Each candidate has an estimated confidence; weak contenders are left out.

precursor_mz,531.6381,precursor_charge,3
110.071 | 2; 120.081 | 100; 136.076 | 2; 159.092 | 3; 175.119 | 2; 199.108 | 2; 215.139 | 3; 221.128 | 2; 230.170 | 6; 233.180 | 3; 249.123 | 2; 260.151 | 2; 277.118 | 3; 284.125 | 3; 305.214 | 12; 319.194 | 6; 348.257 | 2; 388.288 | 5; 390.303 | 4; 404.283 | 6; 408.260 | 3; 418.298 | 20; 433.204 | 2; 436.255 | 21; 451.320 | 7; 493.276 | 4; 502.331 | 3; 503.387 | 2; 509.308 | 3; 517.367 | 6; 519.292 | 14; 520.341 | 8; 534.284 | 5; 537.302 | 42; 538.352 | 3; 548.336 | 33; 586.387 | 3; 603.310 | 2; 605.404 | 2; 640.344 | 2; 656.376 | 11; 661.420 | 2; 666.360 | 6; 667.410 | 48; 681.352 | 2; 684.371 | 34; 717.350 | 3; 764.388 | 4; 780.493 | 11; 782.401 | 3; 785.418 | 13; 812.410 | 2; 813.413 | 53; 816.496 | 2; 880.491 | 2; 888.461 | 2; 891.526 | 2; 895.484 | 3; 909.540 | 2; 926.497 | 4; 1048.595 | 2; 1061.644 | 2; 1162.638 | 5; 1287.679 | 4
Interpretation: [TMTpro]-MTFELFS[Dehydrated]K[TMTpro] (high)
Mods: a TMTpro tag on the N-terminus, dehydration on S7 and a TMTpro tag on K8 | Share of listed intensity explained: 70% | Cleavages seen: 7 of 7 | Precursor neutral mass: 1591.892 Da
Marked peaks: imm F at 120.081; TF-28 internal at 221.128; TF internal at 249.123; FE internal at 277.118; tag ion at 305.214; a1 at 408.260; b1 at 436.255; y1 at 451.320; y2-18 at 502.331; a2 at 509.308; b2-18 at 519.292; y2 at 520.341; b2 at 537.302; a3 at 656.376; b3-18 at 666.360; y3 at 667.410; b3 at 684.371; y4 at 780.493; a4 at 785.418; b4 at 813.413; y5-18 at 891.526; y5 at 909.540; b5 at 926.497

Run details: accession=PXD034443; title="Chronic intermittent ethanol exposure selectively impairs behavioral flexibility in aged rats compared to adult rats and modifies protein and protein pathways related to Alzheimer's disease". The sample was obtained from Rattus norvegicus. The sample: material: hippocampus; time: young adult (8 weeks old at start); tmt mix: ethanol gavage and water gavage rats; fraction: 19. Proteins were subjected to digestion with trypsin. MS used: Q Exactive HF.